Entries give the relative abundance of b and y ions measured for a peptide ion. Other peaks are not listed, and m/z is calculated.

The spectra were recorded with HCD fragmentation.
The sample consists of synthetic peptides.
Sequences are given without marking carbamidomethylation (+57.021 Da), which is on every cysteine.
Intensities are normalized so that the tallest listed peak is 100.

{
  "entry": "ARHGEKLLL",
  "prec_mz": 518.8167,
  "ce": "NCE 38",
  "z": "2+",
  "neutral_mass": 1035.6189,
  "productMz": [396.727, 679.363, 551.268, 340.185, 792.448, 245.186, 453.269, 228.146, 132.102, 365.204, 422.226, 276.138],
  "i": [100, 70, 46, 42, 35, 22, 16, 14, 12, 8, 5, 3],
  "assignment": ["b_7²⁺", "b_6", "b_5", "b_6²⁺", "b_7", "y_2", "b_8²⁺", "b_2", "y_1", "b_3", "b_4", "b_5²⁺"]
}

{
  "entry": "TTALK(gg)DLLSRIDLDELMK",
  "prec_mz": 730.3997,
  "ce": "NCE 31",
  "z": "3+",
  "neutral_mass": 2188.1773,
  "productMz": [994.048, 901.988, 780.919, 958.530, 203.103, 723.405, 274.140, 610.321, 278.153, 520.280, 666.863, 147.113, 748.391, 721.404, 899.981, 629.362, 835.460, 863.418, 387.224, 391.237, 566.805],
  "i": [100, 60, 46, 45, 21, 18, 13, 11, 10, 10, 10, 8, 7, 6, 6, 4, 4, 4, 3, 3, 3],
  "assignment": ["y_16²⁺", "y_14²⁺", "y_13²⁺", "y_15²⁺", "b_2", "y_12²⁺", "b_3", "y_10²⁺", "y_2", "y_4", "y_11²⁺", "y_1", "y_6", "b_12²⁺", "b_15²⁺", "b_5", "b_14²⁺", "y_7", "b_4", "y_3", "y_9²⁺"]
}

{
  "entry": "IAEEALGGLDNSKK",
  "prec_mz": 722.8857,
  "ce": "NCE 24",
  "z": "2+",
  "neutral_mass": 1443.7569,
  "productMz": [818.437, 630.825, 514.251, 931.521, 666.344, 761.415, 1002.558, 627.335, 314.171, 185.128, 1131.600, 476.283, 443.214, 147.113, 566.304, 591.310, 969.489, 1298.659],
  "i": [100, 52, 50, 50, 42, 31, 29, 25, 19, 16, 16, 15, 8, 7, 7, 7, 6, 6],
  "assignment": ["y_8", "y_12²⁺", "b_5", "y_9", "y_13²⁺", "y_7", "y_10", "b_6", "b_3", "b_2", "y_11", "y_4", "b_4", "y_1", "y_11²⁺", "y_5", "b_10", "b_13"]
}

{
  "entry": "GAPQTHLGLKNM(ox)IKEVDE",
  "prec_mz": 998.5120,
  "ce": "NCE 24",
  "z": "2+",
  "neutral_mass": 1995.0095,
  "productMz": [924.985, 867.472, 934.483, 753.417, 817.938],
  "i": [100, 80, 80, 40, 40],
  "assignment": ["b_17²⁺", "b_16²⁺", "y_16²⁺", "b_14²⁺", "b_15²⁺"]
}

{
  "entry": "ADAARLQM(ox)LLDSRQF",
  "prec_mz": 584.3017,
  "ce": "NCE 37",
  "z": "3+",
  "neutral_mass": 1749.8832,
  "productMz": [537.278, 652.305, 187.071, 765.389, 726.389, 437.216, 873.425, 878.473, 782.917, 485.247, 363.698, 258.108, 166.086, 598.331, 747.398, 840.430, 986.509, 294.145, 450.246, 711.880, 729.380, 329.146, 1025.508],
  "i": [100, 73, 37, 35, 23, 17, 15, 13, 11, 10, 9, 8, 7, 7, 7, 6, 6, 5, 4, 2, 2, 1, 1],
  "assignment": ["y_4", "y_5", "b_2", "y_6", "b_7", "b_8²⁺", "b_8", "y_7", "y_13²⁺", "b_5", "b_7²⁺", "b_3", "y_1", "b_6", "y_12²⁺", "y_14²⁺", "b_9", "y_2", "y_3", "y_11²⁺", "b_13²⁺", "b_4", "y_8"]
}

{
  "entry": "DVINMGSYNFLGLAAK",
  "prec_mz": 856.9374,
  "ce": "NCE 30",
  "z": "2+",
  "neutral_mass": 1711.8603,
  "productMz": [1140.605, 215.103, 1385.688, 1271.645, 459.293, 442.230, 1083.583, 996.551, 328.187, 289.187, 833.488, 572.377, 573.270, 218.150, 719.445, 147.113, 402.271, 636.326, 1498.772, 693.348, 717.324, 749.890],
  "i": [100, 47, 35, 34, 27, 23, 23, 21, 20, 17, 17, 13, 13, 11, 10, 7, 5, 4, 4, 3, 2, 1],
  "assignment": ["y_11", "b_2", "y_13", "y_12", "y_5", "b_4", "y_10", "y_9", "b_3", "y_3", "y_8", "y_6", "b_5", "y_2", "y_7", "y_1", "y_4", "y_12²⁺", "y_14", "y_13²⁺", "b_7", "y_14²⁺"]
}

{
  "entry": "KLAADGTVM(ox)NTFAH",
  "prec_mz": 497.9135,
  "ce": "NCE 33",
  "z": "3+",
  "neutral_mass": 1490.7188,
  "productMz": [156.077, 657.357, 227.114, 589.273, 736.308, 374.182, 475.230, 756.425, 499.287, 556.309, 368.658, 384.261, 242.186, 313.223, 497.227, 418.192, 835.377, 329.182],
  "i": [100, 35, 30, 23, 22, 17, 14, 14, 8, 8, 5, 5, 4, 4, 3, 2, 2, 1],
  "assignment": ["y_1", "b_7", "y_2", "y_5", "y_6", "y_3", "y_4", "b_8", "b_5", "b_6", "y_6²⁺", "b_4", "b_2", "b_3", "y_9²⁺", "y_7²⁺", "y_7", "b_7²⁺"]
}

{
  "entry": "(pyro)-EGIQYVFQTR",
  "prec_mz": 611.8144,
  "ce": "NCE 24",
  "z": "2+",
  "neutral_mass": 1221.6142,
  "productMz": [551.294, 410.203, 650.362, 573.267, 813.425, 404.225, 672.335, 276.167, 282.145, 471.246, 175.119, 941.484, 527.788, 819.404, 1048.510],
  "i": [100, 66, 66, 65, 63, 24, 23, 16, 15, 11, 6, 4, 2, 2, 2],
  "assignment": ["y_4", "b_4", "y_5", "b_5", "y_6", "y_3", "b_6", "y_2", "b_3", "y_7²⁺", "y_1", "y_7", "y_8²⁺", "b_7", "b_9"]
}

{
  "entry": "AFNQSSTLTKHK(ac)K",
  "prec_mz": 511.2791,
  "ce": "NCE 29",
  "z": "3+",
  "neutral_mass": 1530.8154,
  "productMz": [657.362, 536.311, 600.341, 219.113, 730.896, 454.277, 1071.616, 683.420, 492.795, 317.218, 897.552, 984.584, 333.156, 449.279, 582.372, 796.504, 147.113, 342.214, 398.756],
  "i": [100, 29, 19, 17, 10, 8, 8, 7, 6, 5, 4, 4, 3, 3, 3, 3, 2, 1, 1],
  "assignment": ["y_11²⁺", "y_9²⁺", "y_10²⁺", "b_2", "y_12²⁺", "y_3", "y_9", "y_5", "y_8²⁺", "y_2", "y_7", "y_8", "b_3", "y_7²⁺", "y_4", "y_6", "y_1", "y_5²⁺", "y_6²⁺"]
}

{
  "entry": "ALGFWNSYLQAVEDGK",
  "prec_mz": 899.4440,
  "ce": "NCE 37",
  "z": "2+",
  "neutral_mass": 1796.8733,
  "productMz": [242.150, 185.128, 448.204, 204.134, 618.309, 319.161, 547.272, 859.452, 746.368, 1109.547, 1223.590, 1022.515, 575.298, 147.113, 1409.670, 389.218, 689.341, 776.373, 939.436, 705.338],
  "i": [100, 75, 65, 62, 61, 49, 48, 31, 26, 20, 18, 15, 14, 11, 8, 7, 4, 4, 2, 1],
  "assignment": ["b_3", "b_2", "y_4", "y_2", "y_6", "y_3", "y_5", "y_8", "y_7", "y_10", "y_11", "y_9", "b_5", "y_1", "y_12", "b_4", "b_6", "b_7", "b_8", "y_12²⁺"]
}

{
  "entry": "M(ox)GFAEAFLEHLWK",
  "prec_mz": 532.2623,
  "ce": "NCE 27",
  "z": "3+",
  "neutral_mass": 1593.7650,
  "productMz": [622.327, 724.372, 586.809, 522.287, 712.378, 825.462, 695.861, 352.133, 583.335, 486.769, 205.064, 333.192, 413.235, 972.530, 147.113, 1043.567, 446.276, 623.249, 770.318, 292.171, 1172.610, 552.212, 575.255, 356.692, 423.170, 1243.647, 631.797],
  "i": [100, 54, 53, 51, 50, 47, 38, 31, 29, 28, 27, 26, 23, 22, 19, 16, 13, 10, 10, 8, 6, 5, 5, 4, 4, 4, 3],
  "assignment": ["y_10²⁺", "y_12²⁺", "y_9²⁺", "y_8²⁺", "y_5", "y_6", "y_11²⁺", "b_3", "y_4", "y_7²⁺", "b_2", "y_2", "y_6²⁺", "y_7", "y_1", "y_8", "y_3", "b_6", "b_7", "y_4²⁺", "y_9", "b_5", "b_10²⁺", "y_5²⁺", "b_4", "y_10", "b_11²⁺"]
}

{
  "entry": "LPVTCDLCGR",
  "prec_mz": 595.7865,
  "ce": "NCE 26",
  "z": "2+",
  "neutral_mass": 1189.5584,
  "productMz": [539.244, 881.360, 980.429, 211.144, 780.313, 310.213, 1077.482, 505.255, 411.260, 620.282, 232.140, 392.171, 490.718, 686.318, 441.184],
  "i": [100, 46, 26, 17, 16, 9, 7, 6, 5, 5, 3, 3, 3, 3, 2],
  "assignment": ["y_9²⁺", "y_7", "y_8", "b_2", "y_6", "b_3", "y_9", "y_4", "b_4", "y_5", "y_2", "y_3", "y_8²⁺", "b_6", "y_7²⁺"]
}

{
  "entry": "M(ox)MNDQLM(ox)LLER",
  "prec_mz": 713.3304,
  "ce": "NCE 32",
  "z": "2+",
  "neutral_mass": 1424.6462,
  "productMz": [1147.578, 530.330, 677.365, 279.083, 417.246, 304.162, 790.449, 175.119, 1033.535, 918.508, 393.126, 508.153, 1278.618, 636.212, 749.296],
  "i": [100, 91, 87, 85, 78, 71, 70, 67, 63, 49, 31, 24, 14, 8, 2],
  "assignment": ["y_9", "y_4", "y_5", "b_2", "y_3", "y_2", "y_6", "y_1", "y_8", "y_7", "b_3", "b_4", "y_10", "b_5", "b_6"]
}

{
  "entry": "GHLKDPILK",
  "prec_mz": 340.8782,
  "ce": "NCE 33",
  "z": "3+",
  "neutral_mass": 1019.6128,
  "productMz": [195.088, 147.113, 260.197, 308.172, 235.670, 276.150, 470.334, 373.281, 551.294, 324.677, 436.267, 648.346, 218.637, 585.361, 713.456],
  "i": [100, 50, 49, 28, 21, 20, 20, 13, 11, 10, 5, 3, 2, 2, 2],
  "assignment": ["b_2", "y_1", "y_2", "b_3", "y_4²⁺", "b_5²⁺", "y_4", "y_3", "b_5", "b_6²⁺", "b_4", "b_6", "b_4²⁺", "y_5", "y_6"]
}